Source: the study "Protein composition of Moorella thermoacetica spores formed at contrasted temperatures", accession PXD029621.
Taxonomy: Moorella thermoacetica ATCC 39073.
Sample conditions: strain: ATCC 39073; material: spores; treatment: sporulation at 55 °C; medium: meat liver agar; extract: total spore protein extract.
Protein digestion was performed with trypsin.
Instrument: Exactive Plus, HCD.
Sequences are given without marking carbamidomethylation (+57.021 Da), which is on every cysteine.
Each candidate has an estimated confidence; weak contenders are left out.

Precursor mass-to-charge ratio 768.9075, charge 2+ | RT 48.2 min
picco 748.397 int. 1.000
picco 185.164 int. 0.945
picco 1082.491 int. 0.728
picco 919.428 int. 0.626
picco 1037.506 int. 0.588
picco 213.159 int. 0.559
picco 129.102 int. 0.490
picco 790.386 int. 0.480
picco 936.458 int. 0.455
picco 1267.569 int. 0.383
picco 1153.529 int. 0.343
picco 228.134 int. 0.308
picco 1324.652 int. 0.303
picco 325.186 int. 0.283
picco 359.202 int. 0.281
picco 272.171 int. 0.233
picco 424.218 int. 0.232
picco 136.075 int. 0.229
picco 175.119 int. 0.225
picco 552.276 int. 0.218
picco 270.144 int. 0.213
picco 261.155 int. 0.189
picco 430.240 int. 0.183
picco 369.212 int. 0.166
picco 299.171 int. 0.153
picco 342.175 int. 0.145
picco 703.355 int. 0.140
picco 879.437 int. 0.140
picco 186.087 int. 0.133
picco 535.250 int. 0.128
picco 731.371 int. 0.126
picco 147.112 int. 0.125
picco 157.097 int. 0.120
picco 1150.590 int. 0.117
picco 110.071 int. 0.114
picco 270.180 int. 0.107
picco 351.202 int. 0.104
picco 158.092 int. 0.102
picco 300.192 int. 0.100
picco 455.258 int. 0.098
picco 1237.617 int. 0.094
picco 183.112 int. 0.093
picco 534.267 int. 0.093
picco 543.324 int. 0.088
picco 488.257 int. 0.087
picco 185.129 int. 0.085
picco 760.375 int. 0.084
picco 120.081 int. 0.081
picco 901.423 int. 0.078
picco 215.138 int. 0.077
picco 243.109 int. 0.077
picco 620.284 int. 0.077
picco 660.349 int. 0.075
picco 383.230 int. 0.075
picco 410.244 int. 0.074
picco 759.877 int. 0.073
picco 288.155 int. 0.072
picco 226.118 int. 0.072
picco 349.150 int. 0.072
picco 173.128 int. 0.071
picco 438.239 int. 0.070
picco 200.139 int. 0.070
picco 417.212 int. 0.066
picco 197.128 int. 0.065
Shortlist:
1. LVSSLTGMPVQYNK (prob. 99%)
Molecular formula: C68H113N17O21S
Calculated mass: 1535.8018 Da
Mass error: -0.9 ppm
Explained intensity: 60%
Bonds covered: 11 of 13
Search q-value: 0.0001
Residues whose order the peaks leave open: L1-V2, P9-V10
Assigned peaks:
y6 748.397
a2 185.164
y8-NH3 919.428
y9 1037.506
b2 213.159
y1-H2O 129.102
y8 936.458
internal VQ 228.134
y12 1324.652
internal PVQ 325.186
y3 424.218
Imm-Y 136.075
y4 552.276
internal SSL-H2O 270.144
y2 261.155
b4-H2O 369.212
y13-H2O^2 703.355
y7 879.437
y4-NH3 535.250
y6-NH3 731.371
y1 147.112
y10 1150.590
b3 300.192
y11 1237.617
y4-H2O 534.267
internal LT 215.138
internal SSL 288.155
internal VQ-CO 200.139
internal PV 197.128
Probable second peptide in the scan: GVINAYESCIASPR (2+), giving b2 157.097, y1 175.119, b3 270.180, y2 272.171, y3 359.202, y4 430.240, b5 455.258, y5 543.324, y7 790.386, y9 1082.491, y10 1153.529, y11 1267.569